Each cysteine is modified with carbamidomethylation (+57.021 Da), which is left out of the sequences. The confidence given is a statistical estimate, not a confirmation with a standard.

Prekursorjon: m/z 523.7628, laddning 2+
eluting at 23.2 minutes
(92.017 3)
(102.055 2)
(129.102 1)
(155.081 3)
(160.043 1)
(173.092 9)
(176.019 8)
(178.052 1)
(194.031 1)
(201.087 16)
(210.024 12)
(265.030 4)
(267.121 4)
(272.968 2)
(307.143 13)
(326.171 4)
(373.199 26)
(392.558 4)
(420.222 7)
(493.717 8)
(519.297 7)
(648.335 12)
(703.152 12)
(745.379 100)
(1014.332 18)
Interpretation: AETPEVICK
How sure: almost certain, 99%
PTMs: only the fixed ones; Matched intensity: 71%; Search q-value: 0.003; Observed mass: 1045.511 Da; Residues the ladder does not order: A1-E2, C8-K9
Assigned peaks: 307.14 y2, 420.22 y3, 519.30 y4, 648.34 y5, 745.38 y6, 373.20 y6 2+, 201.09 b2, 129.10 y1-H2O, 173.09 a2, 326.17 int. PEV, 102.06 imm. E

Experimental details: Enzyme used for proteolysis: trypsin. The mass spectrometer was Q Exactive.